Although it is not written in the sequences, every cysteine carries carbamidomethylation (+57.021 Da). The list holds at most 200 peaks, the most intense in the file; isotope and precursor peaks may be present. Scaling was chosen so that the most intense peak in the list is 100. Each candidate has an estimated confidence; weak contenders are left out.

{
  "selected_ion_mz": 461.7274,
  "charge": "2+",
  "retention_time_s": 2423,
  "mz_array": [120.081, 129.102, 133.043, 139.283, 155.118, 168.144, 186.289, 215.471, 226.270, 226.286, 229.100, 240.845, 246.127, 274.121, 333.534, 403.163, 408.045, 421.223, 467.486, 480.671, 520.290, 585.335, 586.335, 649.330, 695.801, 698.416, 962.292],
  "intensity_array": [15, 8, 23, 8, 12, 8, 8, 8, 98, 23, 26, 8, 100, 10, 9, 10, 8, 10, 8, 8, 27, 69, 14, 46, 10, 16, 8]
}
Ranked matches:
#1 CLEVM[+15.9949]VR (prob. 95%)
Modifications: oxidation on M5 | Error: -1.0 ppm | Share of listed intensity explained: 54% | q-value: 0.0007 | Source protein: Uridine 5'-monophosphate synthase (CHLRE_01g048950v5, A0A2K3E7W9) | Precursor neutral mass: 921.440 Da
Ion assignments:
| m/z | ion |
|---|---|
| 246.13 | a2+ |
| 585.34 | y5-CH4SO+ |
| 649.33 | y5+ |
| 520.29 | y4+ |
| 133.04 | a1+ |
| 698.42 | y6-CH4SO+ |
| 586.34 | y5-CH4SO+ isotope |
| 274.12 | b2+ |
| 421.22 | y3+ |
| 403.16 | b3+ |

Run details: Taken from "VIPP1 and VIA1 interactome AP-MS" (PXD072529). Species in the dataset: Synechocystis sp. PCC 6803 and Chlamydomonas reinhardtii. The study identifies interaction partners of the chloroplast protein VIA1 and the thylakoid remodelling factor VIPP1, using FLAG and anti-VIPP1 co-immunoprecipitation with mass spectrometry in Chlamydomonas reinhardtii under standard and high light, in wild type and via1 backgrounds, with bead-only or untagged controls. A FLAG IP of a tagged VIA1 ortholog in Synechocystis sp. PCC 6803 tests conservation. Digitonin lysis, anti-VIPP1 (Protein A Dynabeads) or anti-FLAG M2 immunoprecipitation, SDS-PAGE, in-gel reduction, alkylation and trypsin digestion; nano-LC C18 with Orbitrap Exploris 480 FAIMS DDA or Orbitrap Astral DIA. Conditions of this sample: extract: co-immunoprecipitation eluate, in-gel trypsin digest. The proteins had been digested by trypsin. Precursor fragmentation: HCD.